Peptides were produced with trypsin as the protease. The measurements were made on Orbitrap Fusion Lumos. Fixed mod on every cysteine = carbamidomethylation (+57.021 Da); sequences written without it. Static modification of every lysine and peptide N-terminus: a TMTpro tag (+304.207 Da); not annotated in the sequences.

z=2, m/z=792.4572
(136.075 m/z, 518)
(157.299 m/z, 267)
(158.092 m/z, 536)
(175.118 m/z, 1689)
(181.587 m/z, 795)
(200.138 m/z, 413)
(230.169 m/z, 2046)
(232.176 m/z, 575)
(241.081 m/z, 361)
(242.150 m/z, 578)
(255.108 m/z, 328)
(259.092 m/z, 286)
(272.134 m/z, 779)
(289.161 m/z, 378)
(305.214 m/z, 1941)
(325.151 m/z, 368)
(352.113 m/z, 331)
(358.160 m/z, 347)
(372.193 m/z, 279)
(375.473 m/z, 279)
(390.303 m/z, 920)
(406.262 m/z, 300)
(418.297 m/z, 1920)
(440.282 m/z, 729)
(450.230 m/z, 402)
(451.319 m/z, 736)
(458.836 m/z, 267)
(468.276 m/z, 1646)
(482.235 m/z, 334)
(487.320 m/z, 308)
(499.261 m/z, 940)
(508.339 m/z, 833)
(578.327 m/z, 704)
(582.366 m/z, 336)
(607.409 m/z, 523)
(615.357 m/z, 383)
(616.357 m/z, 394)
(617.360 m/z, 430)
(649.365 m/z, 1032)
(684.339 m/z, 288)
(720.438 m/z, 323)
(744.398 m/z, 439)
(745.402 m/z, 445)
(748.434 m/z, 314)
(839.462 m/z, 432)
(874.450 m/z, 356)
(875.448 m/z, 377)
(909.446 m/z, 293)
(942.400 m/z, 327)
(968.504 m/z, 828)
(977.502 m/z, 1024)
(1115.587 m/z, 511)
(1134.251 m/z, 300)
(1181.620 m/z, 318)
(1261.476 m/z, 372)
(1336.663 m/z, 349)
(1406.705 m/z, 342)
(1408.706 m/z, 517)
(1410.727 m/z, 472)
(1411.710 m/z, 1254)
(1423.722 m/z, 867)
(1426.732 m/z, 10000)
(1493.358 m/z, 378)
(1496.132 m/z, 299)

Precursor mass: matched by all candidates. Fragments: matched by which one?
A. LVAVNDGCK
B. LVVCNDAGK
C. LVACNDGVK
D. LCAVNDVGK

D, that is, LCAVNDVGK. Matched b and y ions by option: 2 for A, 3 for B, 5 for C and 9 for D.

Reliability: 99%
Fragment annotation: {"whole tag": 305.214, "b1": 418.297, "y6 2+": 468.276, "b3": 649.365, "b6": 977.502, "a1": 390.303, "y2": 508.339, "y1": 451.319, "b2": 578.327, "y3": 607.409, "b8-H2O": 1115.587, "a4": 720.438, "b4": 748.434}